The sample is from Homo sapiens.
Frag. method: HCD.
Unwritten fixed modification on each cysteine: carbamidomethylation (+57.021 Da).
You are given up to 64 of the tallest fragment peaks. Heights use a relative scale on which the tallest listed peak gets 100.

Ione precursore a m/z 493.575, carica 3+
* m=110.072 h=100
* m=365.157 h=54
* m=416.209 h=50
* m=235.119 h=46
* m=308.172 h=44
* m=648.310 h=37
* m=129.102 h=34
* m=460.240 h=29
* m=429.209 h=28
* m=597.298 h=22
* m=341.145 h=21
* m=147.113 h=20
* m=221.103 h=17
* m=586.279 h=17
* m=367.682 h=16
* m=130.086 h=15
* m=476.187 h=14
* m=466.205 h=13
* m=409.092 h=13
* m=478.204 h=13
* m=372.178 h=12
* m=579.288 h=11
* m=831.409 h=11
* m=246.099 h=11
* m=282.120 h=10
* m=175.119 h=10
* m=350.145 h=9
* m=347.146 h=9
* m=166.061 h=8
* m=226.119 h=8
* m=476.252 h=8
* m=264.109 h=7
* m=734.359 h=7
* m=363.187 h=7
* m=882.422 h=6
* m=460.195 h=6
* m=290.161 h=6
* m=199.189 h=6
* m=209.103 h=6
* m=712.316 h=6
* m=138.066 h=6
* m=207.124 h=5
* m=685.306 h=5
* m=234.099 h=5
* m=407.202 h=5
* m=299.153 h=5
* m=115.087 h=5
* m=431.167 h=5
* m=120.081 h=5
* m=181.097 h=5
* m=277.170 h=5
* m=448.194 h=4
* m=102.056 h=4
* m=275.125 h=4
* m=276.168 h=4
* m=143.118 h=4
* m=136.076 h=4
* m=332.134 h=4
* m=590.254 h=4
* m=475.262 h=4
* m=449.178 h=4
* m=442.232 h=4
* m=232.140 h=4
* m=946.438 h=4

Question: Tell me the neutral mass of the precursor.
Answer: Using (m/z − 1.00728) × 3, the mass is 1477.703 Da.

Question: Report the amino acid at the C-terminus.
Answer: It is lysine (K).

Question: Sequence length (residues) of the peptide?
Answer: 13 amino acid residues.

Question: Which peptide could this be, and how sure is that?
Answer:
* VAHPQDPHHPSEK (very strong, 99%)

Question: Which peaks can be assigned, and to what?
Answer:
* 147.113 = y1+
* 363.187 = y3+
* 460.240 = y4+
* 597.298 = y5+
* 299.153 = y5++
* 734.359 = y6+
* 367.682 = y6++
* 831.409 = y7+
* 416.209 = y7++
* 946.438 = y8+
* 586.279 = y10++
* 308.172 = b3+
* 648.310 = b6+
* 882.422 = b8+
* 129.102 = y1-H2O+
* 130.086 = y1-NH3+
* 442.232 = y4-H2O+
* 579.288 = y5-H2O+
* 407.202 = y7-H2O++
* 290.161 = b3-H2O+
* 143.118 = a2+
* 207.124 = internal-HP-CO
* 209.103 = internal-AH
* 226.119 = internal-PQ
* 235.119 = internal-HP
* 275.125 = internal-HH
* 341.145 = internal-PQD
* 350.145 = internal-DPH
* 372.178 = internal-PHH
* 478.204 = internal-HPQD
* 685.306 = internal-PHHPSE
* 712.316 = internal-PQDPHH
* 102.056 = imm E
* 110.072 = imm H

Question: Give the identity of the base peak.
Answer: m/z 110.072 = imm H; the immonium ion of histidine.

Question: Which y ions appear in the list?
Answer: y1, y3, y4, y5, y6, y7, y8 and y10.

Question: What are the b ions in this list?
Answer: b3, b6 and b8.

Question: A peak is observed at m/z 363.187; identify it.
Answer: m/z 363.187, ion y3+, the last 3 residues (SEK), charge 1+.